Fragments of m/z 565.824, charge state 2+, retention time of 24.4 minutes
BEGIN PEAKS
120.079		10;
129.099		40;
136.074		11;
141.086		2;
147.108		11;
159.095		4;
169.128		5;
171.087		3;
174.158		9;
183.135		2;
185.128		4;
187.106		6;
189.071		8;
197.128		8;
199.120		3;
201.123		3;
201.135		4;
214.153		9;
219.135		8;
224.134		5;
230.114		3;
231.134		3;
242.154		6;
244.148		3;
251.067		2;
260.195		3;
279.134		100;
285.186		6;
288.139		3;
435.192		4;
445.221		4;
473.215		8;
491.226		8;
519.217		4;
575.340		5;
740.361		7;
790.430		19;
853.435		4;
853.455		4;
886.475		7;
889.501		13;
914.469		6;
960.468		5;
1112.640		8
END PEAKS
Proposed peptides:
1. QLVSQSDILK - very likely
Mods: none; Elemental formula: C49H87N13O17; Calculated monoisotopic mass: 1129.6343 Da; Explained intensity: 17%
Assigned peaks: 790.430 is y7; 889.501 is y8; 214.153 is a2; 740.361 is b7-H2O; 242.154 is b2; 575.340 is y5; 853.435 is b8-H2O; 260.195 is y2

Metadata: Cleavage enzyme: trypsin.